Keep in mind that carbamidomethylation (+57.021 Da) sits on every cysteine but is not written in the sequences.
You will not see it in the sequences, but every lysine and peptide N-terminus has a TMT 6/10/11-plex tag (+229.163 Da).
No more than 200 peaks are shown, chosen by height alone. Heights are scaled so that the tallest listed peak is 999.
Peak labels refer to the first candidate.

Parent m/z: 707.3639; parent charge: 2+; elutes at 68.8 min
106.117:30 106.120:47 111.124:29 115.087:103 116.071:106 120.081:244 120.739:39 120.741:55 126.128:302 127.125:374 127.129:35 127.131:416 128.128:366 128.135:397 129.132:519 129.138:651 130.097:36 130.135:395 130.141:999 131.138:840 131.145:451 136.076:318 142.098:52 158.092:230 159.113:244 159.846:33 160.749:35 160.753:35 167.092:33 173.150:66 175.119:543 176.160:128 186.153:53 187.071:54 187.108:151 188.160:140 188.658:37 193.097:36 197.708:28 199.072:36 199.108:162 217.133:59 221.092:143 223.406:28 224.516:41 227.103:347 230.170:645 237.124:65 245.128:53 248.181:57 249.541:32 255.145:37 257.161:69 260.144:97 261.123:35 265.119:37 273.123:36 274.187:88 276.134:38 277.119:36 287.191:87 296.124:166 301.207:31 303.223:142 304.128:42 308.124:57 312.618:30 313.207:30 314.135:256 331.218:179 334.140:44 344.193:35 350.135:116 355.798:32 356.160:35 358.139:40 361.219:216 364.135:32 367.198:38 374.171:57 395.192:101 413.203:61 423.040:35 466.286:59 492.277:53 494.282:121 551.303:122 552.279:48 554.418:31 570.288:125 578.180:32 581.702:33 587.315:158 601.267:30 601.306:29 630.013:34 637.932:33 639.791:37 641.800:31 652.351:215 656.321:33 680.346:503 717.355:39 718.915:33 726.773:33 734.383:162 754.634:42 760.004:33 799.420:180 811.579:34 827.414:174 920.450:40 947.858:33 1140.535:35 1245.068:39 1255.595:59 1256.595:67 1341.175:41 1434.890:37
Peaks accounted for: imm F (120.081) | reporter ion (126.128) | reporter ion (127.125) | reporter ion (127.129) | reporter ion (127.131) | reporter ion (128.128) | reporter ion (128.135) | reporter ion (129.132) | reporter ion (129.138) | reporter ion (130.135) | reporter ion (130.141) | reporter ion (131.138) | reporter ion (131.145) | imm Y (136.076) | y1-NH3 (158.092) | y1 (175.119) | whole tag (230.170) | y2-NH3 (257.161) | y2 (274.187) | int PES-H2O (296.124) | a1 (303.223) | int PES (314.135) | b1 (331.218) | int GEF (334.140) | y3-NH3 (344.193) | int YGE (350.135) | int EFP-H2O (356.160) | y3 (361.219) | int EFP (374.171) | int PESV (413.203) | a2 (466.286) | b2 (494.282) | b3 (551.303) | y5-NH3 (570.288) | y5 (587.315) | a4 (652.351) | b4 (680.346) | y6-NH3 (717.355) | y6 (734.383) | a5 (799.420) | b5 (827.414) | y8 (920.450) | b8 (1140.535)
Call: TYGEFPESVR, probability 0.99
Modified residues: only the fixed ones | Molecular formula: C61[13C]4H97N14[15N]O20 | Mass error: -0.5 ppm | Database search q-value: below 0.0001 | Source protein: Eukaryotic translation initiation factor 4C (eIF1A, Q9NJB4) | Organism: Drosophila melanogaster | Precursor neutral mass: 1412.713 Da

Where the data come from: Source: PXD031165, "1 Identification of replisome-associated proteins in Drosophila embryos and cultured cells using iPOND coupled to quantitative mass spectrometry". The sample originates from Drosophila melanogaster. Sample details: material: whole embryos; time: 3-5 h after egg laying (post-MZT); extract: iPOND streptavidin pull-down of EdU-labelled nascent chromatin; multiplexed conditions: EdU pulse and thymidine chase replicates. Protease used: trypsin. Fragmentation: HCD.